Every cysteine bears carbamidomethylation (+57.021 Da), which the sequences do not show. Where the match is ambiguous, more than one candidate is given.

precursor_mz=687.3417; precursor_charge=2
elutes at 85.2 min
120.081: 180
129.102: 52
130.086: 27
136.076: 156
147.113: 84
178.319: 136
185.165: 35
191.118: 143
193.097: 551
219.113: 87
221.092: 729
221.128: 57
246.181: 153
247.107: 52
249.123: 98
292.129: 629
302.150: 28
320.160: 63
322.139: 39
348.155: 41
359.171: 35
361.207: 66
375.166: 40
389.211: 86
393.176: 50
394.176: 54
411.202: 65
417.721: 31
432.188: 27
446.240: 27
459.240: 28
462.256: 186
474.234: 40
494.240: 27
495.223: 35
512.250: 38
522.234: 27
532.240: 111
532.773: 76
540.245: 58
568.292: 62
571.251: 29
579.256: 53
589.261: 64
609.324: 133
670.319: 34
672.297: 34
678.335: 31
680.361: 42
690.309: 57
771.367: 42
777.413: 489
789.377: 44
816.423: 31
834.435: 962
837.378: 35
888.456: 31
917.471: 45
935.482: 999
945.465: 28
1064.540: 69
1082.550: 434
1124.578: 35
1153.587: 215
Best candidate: GYAFTGPAFTDVK - almost certain
PTMs: none
Calculated mass: 1372.6663 Da
Error: +1.8 ppm
Intensity explained: 87%
Bonds covered: 11 of 12
Measured neutral mass: 1372.669 Da
Order taken from the database: G1-Y2
Peak assignments:
y9	935.482
y8	834.435
b2	221.092
b3	292.129
a2	193.097
y7	777.413
y10	1082.550
y11	1153.587
y4	462.256
F immonium	120.081
Y immonium	136.076
y2	246.181
internal-AF-CO	191.118
y5	609.324
internal-PAFTD	532.240
internal-FT	249.123
internal-AF	219.113
y7++	389.211
y1	147.113
y10-H2O++	532.773
y10-H2O	1064.540
y3	361.207
internal-AFT	320.160
y11-H2O++	568.292
b5	540.245
internal-FT-CO	221.128
b6-H2O	579.256
y1-H2O	129.102
y9-H2O	917.471
y6	680.361
a5	512.250
precursor-H2O++	678.335
y8-H2O	816.423
y8++	417.721
y9-H2O++	459.240
internal-AFT-H2O	302.150
b5-H2O	522.234
y1-NH3	130.086

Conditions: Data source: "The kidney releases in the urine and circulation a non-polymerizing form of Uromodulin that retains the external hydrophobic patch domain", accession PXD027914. Conditions of this sample: organism: Homo sapiens; method: Orbitrap Fusion Lumos, trypsin digest, EThcD. Protein digestion was performed with trypsin. The technique used to fragment the peptides was HCD.